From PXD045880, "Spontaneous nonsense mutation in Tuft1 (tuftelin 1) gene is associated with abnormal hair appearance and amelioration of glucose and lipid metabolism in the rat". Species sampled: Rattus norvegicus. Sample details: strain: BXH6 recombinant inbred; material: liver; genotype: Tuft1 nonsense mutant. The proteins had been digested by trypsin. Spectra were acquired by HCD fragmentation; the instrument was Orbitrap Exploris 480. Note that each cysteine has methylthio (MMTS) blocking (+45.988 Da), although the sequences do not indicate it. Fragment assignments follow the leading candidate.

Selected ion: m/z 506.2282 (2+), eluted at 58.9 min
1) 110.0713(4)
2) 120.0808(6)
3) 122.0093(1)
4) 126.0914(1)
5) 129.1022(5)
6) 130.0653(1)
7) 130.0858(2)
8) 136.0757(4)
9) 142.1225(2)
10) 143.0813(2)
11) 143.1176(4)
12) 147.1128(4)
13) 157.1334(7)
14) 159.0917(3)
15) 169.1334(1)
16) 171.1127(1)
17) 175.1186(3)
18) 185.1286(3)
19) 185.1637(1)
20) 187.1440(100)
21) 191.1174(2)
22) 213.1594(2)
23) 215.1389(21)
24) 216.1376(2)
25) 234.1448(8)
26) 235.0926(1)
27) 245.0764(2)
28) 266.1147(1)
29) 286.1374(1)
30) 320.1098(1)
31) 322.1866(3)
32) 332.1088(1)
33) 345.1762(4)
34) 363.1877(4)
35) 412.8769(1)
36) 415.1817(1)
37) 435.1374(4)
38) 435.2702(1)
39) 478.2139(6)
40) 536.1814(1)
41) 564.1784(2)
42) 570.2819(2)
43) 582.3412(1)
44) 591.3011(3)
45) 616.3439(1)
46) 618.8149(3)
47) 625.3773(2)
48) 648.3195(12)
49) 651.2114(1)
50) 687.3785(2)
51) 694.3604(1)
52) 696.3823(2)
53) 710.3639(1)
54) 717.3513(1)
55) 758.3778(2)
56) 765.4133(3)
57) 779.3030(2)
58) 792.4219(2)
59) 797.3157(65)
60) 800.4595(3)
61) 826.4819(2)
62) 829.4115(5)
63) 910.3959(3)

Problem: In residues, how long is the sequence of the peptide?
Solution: 9 residues in total.

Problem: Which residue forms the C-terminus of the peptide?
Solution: Lysine, i.e. K.

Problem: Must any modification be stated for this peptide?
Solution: Nope.

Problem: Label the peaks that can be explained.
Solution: 129.10 -> y1-H2O, 130.09 -> y1-NH3, 143.12 -> int GL-CO, 147.11 -> y1, 171.11 -> int GL, 187.14 -> a2, 215.14 -> b2, 234.14 -> y2, 245.08 -> int DE, 286.14 -> int GLD, 320.11 -> int LCG, 332.11 -> int DES, 345.18 -> y3-H2O, 363.19 -> y3, 415.18 -> int GLDE, 435.14 -> int CGLD, 478.21 -> y4, 591.30 -> y5, 648.32 -> y6, 779.30 -> y7-H2O, 797.32 -> y7, 910.40 -> y8

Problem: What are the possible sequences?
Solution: TLCGLDESK
Posterior probability: 0.99

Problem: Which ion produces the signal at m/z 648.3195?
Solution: Ion y6 is the peak at m/z 648.3195: the last 6 residues (GLDESK), charge 1+.

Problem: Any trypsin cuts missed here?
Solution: Zero.

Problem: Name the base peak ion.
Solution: You are looking at a2 at m/z 187.1440, which corresponds to the first 2 residues (TL), charge 1+, minus CO.